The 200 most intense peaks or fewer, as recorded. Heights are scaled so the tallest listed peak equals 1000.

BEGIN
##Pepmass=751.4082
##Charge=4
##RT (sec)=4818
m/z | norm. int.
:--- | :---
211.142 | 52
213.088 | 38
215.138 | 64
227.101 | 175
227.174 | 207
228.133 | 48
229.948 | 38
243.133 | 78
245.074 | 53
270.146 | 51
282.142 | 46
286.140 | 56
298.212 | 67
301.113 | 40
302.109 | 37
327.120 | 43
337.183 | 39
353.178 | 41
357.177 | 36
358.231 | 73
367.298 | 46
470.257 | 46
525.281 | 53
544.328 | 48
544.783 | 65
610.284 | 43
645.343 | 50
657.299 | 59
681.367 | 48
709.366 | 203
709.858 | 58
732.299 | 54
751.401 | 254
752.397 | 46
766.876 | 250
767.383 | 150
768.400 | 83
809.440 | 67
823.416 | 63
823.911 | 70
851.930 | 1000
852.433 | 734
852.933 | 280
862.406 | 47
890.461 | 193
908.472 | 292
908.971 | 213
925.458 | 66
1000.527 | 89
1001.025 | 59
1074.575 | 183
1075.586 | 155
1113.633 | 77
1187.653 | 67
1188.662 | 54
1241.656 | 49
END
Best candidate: YKELQDIIAILGIDELSEEDRLTVAR
Conf.: 90%
Modifications: none
Formula: C132H220N34O45
Monoisotopic mass: 3001.5972 Da
Error: +2.2 ppm
Share of listed intensity explained: 78%
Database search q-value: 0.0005
Organism: Phaeodactylum tricornutum
Precursor neutral mass: 3001.604 Da
Order not shown by the fragments: Y1-D6, E15-S17, E18-D20, R21-R26
What each peak is: [(215.138, "internal LT"), (227.174, "internal II"), (243.133, "internal EL"), (245.074, "internal DE"), (286.140, "internal GID"), (298.212, "internal IIA"), (357.177, "internal LQD"), (358.231, "y6++"), (470.257, "internal LQDI"), (544.783, "y9++"), (709.366, "y12++"), (751.401, "p++++"), (766.876, "y13++"), (767.383, "y13++ M+1"), (823.416, "y14++"), (823.911, "y14++ M+1"), (851.930, "y15++"), (852.433, "y15++ M+1"), (852.933, "y15++ M+2"), (890.461, "b7"), (908.472, "y16++"), (908.971, "y16++ M+1"), (1000.527, "y18++"), (1001.025, "y18++ M+1"), (1074.575, "b9"), (1075.586, "b9 M+1"), (1113.633, "y20++"), (1187.653, "b10"), (1188.662, "b10 M+1")]

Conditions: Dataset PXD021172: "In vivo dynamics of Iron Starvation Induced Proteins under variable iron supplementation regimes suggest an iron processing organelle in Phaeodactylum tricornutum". Origin (species): Phaeodactylum tricornutum. Conditions of this sample: material: cells. The protease used was trypsin. Acquisition was done on Q Exactive Plus.